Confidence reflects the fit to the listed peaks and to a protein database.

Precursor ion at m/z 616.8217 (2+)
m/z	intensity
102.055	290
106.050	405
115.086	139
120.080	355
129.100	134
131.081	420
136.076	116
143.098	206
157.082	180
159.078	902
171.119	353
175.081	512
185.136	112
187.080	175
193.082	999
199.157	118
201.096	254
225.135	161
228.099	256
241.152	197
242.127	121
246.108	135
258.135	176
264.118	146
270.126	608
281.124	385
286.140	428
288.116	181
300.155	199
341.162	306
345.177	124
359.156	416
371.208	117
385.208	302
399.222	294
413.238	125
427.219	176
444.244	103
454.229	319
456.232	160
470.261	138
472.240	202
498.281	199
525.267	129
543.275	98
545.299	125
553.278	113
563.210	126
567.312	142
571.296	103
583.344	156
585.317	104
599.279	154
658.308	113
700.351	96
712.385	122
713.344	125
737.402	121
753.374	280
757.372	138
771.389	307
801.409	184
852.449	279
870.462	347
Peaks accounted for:
102.055	immonium E
106.050	y1
131.081	a2
159.078	b2
193.082	y2
246.108	y3-H2O
264.118	y3
286.140	int(DAV)
288.116	b3
300.155	int(LDA)
345.177	y4-H2O
359.156	b4
385.208	int(DAVV)
399.222	int(LDAV)
413.238	int(ALLD)
444.244	y5-H2O
454.229	b5-H2O
472.240	b5
567.312	b6-H2O
585.317	b6
700.351	b7
753.374	b8-H2O
771.389	b8
852.449	b9-H2O
870.462	b9
Putative peptide: GTEALLDAVVASS (secure)
Modifications: none
Error: -0.6 ppm
Matched intensity: 50%
Bond coverage: 11 of 12
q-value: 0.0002
Specificity: one end was not made by the enzyme
Residues the ladder does not order: G1-T2

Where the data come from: Enzymatic digestion was performed using trypsin.